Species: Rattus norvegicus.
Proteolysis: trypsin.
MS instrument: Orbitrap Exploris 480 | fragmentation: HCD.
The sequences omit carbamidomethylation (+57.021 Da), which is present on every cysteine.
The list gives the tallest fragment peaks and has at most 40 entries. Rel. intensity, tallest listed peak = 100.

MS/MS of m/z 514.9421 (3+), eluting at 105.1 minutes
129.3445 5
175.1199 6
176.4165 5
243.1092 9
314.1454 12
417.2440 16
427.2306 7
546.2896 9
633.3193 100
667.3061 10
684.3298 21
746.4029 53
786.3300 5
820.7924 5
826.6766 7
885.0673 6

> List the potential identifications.
NQALQELISELER, confident

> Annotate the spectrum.
y1 = 175.1199 | y3 = 417.2440 | y4 = 546.2896 | y5 = 633.3193 | y6 = 746.4029 | b2 = 243.1092 | b3 = 314.1454 | b4 = 427.2306 | b6 = 684.3298 | b6-17 = 667.3061